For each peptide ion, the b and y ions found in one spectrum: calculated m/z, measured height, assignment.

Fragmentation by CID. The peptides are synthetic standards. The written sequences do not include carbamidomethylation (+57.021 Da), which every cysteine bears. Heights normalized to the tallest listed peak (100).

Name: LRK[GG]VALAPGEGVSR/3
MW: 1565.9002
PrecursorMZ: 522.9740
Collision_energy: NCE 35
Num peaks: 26
262.151 2 y2
306.203 1 b4^2+
341.722 6 b5^2+
351.182 92 y7^2+
386.701 11 y8^2+
398.264 12 b6^2+
418.241 6 y4
433.782 100 b7^2+
443.243 1 y9^2+
478.762 2 y10^2+
482.309 10 b8^2+
510.819 7 b9^2+
512.330 2 b3
547.283 3 y5
575.341 6 b10^2+
604.305 10 y6
611.399 3 b4
653.385 3 b12^2+
682.436 5 b5
696.902 2 b13^2+
701.358 62 y7
727.415 2 y13^2+
772.395 6 y8
795.520 5 b6
866.557 29 b7
885.479 1 y9

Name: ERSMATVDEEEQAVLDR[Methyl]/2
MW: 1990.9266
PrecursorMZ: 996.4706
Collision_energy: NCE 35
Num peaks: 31
304.162 1 y2
373.183 2 b3
417.246 2 y3
504.223 2 b4
516.314 3 y4
575.261 4 b5
587.351 4 y5
658.820 3 y11^2+
703.299 1 b12^2+
715.410 12 y6
738.817 3 b13^2+
775.377 8 b7
844.452 12 y7
890.404 100 b8
931.949 80 y16^2+
973.495 16 y8
1019.446 11 b9
1102.537 87 y9
1148.489 10 b10
1217.564 17 y10
1277.531 15 b11
1316.633 7 y11
1405.590 2 b12
1417.681 10 y12
1476.627 4 b13
1488.718 6 y13
1575.696 5 b14
1619.758 3 y14
1688.780 3 b15
1706.790 8 y15
1803.807 36 b16

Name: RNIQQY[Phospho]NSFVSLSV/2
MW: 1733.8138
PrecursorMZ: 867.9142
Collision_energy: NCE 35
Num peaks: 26
318.202 2 y3
384.235 2 b3
405.234 12 y4
499.216 5 b7^2+
504.303 9 y5
512.294 9 b4
542.732 3 b8^2+
616.266 17 b9^2+
640.353 6 b5
651.371 11 y6
665.801 57 b10^2+
709.317 31 b11^2+
738.403 10 y7
765.859 36 b12^2+
809.375 100 b13^2+
852.446 23 y8
883.382 4 b6
997.425 10 b7
1084.457 12 b8
1095.476 5 y9
1223.534 6 y10
1231.526 29 b9
1330.594 88 b10
1351.593 3 y11
1417.626 6 b11
1530.710 2 b12